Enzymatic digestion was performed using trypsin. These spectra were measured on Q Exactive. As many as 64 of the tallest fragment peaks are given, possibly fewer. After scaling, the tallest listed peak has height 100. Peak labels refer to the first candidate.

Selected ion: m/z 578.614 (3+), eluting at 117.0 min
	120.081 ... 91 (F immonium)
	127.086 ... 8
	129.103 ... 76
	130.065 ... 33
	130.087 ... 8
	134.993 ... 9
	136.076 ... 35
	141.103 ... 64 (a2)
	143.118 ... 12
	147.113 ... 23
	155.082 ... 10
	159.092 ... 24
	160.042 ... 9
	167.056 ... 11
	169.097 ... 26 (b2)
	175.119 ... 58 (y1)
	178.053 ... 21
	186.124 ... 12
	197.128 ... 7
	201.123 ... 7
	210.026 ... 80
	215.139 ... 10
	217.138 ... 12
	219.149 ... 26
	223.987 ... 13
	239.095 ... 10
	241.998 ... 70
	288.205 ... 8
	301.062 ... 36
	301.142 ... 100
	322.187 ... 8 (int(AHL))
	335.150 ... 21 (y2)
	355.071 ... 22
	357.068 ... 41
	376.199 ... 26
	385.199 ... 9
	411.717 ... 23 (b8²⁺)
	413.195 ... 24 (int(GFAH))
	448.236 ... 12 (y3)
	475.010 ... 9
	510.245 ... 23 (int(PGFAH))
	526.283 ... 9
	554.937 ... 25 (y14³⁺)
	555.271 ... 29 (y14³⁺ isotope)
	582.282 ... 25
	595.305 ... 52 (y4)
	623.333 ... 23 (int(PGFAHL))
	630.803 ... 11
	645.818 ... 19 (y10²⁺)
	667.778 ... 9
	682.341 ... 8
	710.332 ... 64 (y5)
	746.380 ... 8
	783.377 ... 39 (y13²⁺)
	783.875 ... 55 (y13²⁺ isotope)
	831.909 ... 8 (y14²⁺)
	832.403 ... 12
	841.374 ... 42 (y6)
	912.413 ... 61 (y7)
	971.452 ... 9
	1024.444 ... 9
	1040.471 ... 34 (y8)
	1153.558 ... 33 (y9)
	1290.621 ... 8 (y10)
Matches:
#1 APGFAHLQAMDFLC[Carbamidomethyl]R 99%
Molecular formula: C77H116N22O20S2; Calculated mass: 1732.8178 Da; Share of listed intensity explained: 49%; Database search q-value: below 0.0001